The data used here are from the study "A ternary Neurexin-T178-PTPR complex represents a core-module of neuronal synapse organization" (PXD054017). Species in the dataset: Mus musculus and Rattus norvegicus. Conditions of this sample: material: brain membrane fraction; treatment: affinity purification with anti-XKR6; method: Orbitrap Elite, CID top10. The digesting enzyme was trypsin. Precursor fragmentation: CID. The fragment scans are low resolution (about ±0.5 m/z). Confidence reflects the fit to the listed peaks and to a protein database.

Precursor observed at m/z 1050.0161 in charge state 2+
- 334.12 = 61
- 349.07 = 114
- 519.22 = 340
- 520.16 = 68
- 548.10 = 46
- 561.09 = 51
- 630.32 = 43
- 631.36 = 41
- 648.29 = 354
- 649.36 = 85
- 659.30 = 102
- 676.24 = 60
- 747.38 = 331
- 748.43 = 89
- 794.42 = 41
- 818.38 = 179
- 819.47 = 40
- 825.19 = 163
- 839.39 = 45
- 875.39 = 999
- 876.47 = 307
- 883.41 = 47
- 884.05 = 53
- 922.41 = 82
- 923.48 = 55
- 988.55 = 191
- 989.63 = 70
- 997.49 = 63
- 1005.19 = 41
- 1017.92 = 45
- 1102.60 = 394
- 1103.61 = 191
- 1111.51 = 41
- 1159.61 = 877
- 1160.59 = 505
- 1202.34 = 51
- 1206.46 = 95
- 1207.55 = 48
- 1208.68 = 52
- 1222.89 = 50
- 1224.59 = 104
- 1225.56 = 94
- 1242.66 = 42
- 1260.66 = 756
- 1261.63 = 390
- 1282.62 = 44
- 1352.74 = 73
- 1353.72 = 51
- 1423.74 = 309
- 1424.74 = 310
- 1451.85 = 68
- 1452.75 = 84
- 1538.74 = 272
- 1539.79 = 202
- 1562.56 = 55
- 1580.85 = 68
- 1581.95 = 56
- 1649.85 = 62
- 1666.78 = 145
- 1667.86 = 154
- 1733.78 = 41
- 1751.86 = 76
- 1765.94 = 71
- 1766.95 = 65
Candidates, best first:
#1 WFVQDYTGGGLGAVEGLSSR (high, 99%)
Molecular formula: C94H139N25O30
Bonds covered: 14 of 19
Measured neutral mass: 2098.018 Da
Residues the ladder does not order: W1-F2, G16-L17, S18-R20
Ions assigned: 875.39 -> y9, 1159.61 -> y13, 1260.66 -> y14, 1160.59 -> y13 iso1, 1102.60 -> y12, 1261.63 -> y14 iso1, 648.29 -> y6, 519.22 -> y5, 747.38 -> y7, 1424.74 -> y15 iso1, 1423.74 -> y15, 876.47 -> y9 iso1, 1538.74 -> y16, 1539.79 -> y16 iso1, 1103.61 -> y12 iso1, 988.55 -> y10, 818.38 -> y8, 1667.86 -> y17 iso1, 1666.78 -> y17, 349.07 -> y3, 1224.59 -> b11, 659.30 -> b5-NH3, 1206.46 -> b11-H2O, 1225.56 -> b11 iso1, 748.43 -> y7 iso1, 649.36 -> y6 iso1, 922.41 -> b7-H2O, 1352.74 -> b13, 1765.94 -> y18, 989.63 -> y10 iso1, 1451.85 -> b14, 520.16 -> y5 iso1, 1580.85 -> b15, 1766.95 -> y18 iso1, 997.49 -> b8, 1649.85 -> y17-NH3, 334.12 -> b2, 676.24 -> b5, 1581.95 -> b15 iso1, 1353.72 -> b13 iso1, 883.41 -> y18++, 839.39 -> b6, 630.32 -> y6-H2O, 1242.66 -> y14-H2O, 1111.51 -> b10, 1733.78 -> b17-NH3, 819.47 -> y8 iso1